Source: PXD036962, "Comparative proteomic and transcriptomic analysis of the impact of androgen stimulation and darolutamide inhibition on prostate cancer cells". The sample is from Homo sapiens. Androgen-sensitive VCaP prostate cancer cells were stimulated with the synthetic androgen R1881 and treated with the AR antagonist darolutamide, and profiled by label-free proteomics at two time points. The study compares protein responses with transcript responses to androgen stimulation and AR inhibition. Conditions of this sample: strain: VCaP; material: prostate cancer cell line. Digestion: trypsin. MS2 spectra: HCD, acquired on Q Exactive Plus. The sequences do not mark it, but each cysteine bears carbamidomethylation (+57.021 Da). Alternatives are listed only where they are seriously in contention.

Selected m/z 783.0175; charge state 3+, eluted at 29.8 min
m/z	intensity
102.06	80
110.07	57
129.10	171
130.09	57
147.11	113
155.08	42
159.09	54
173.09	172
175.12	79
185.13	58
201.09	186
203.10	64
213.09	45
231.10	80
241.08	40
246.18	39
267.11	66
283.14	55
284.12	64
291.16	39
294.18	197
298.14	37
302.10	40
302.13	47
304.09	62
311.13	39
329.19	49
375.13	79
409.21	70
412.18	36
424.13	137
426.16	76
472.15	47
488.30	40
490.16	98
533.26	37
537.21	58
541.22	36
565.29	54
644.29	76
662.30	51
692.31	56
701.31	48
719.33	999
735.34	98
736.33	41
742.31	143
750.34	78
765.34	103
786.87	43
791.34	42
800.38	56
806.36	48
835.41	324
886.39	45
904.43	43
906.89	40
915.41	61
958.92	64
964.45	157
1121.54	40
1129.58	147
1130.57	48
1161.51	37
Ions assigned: 147.11 = y1, 291.16 = y3, 533.26 = y5, 662.30 = y6, 791.34 = y7, 904.43 = y8, 1129.58 = y10, 565.29 = y10(2+), 786.87 = y14(2+), 835.41 = y15(2+), 915.41 = y16(2+), 958.92 = y17(2+), 201.09 = b2, 302.13 = b3, 129.10 = y1-H2O, 130.09 = y1-NH3, 644.29 = y6-H2O, 906.89 = y16-NH3(2+), 284.12 = b3-H2O, 173.09 = a2, 283.14 = internal-PGQ, 412.18 = internal-PGQE, 541.22 = internal-PGQEE, 102.06 = imm. E
Shortlist:
- AETESCPGQEEPKLEEQNGSK	very high, 99%
Modified residues: only the fixed ones
Calculated mass: 2346.0281 Da
Mass error: +1.1 ppm
Share of listed intensity explained: 36%
Bond coverage: 13 of 20
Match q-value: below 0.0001
Protein match: Histone-lysine N-methyltransferase 2C (KMT2C, Q8NEZ4)